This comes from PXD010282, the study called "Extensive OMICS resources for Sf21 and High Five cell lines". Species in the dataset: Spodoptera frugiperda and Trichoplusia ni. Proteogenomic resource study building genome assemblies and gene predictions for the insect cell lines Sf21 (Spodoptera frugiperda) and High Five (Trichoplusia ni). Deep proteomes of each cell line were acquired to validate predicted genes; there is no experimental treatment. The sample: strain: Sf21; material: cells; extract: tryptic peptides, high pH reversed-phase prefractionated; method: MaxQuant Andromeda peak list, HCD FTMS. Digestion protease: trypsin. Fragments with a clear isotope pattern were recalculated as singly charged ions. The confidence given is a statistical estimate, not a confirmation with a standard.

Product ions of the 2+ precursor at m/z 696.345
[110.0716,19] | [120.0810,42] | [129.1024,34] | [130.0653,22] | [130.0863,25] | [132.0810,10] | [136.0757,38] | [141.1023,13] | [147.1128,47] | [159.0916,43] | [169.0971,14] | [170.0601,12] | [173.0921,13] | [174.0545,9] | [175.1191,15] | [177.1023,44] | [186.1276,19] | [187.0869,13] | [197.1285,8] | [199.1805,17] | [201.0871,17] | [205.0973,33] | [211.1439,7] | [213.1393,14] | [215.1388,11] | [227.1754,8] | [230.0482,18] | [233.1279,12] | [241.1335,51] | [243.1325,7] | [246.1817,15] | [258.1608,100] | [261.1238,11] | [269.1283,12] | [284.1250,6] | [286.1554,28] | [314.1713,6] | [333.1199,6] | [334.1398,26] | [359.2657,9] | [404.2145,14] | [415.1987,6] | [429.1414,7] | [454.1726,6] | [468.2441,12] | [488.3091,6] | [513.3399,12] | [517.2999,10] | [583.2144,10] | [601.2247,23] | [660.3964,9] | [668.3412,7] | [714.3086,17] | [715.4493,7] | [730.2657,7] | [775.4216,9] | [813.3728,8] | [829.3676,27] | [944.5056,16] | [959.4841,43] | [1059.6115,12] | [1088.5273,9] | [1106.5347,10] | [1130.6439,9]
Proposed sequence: WVEW(ox)DATELVK
Confidence: probable
Lower-ranked matches: none in contention
PTMs: oxidation on W4
Monoisotopic mass: 1390.6769 Da
Backbone bonds with an ion: 8 of 10
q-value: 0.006
Residues the ladder does not order: W1-V2, A6-T7
Peak identities: y1-18 129.1024, y1-17 130.0863, y1 147.1128, imm. W 159.0916, y2 246.1817, a2 258.1608, b2 286.1554, y3 359.2657, b3 415.1987, y4 488.3091, y6 660.3964, y7 775.4216, y8-18 959.4841, y9-18 1088.5273, y9 1106.5347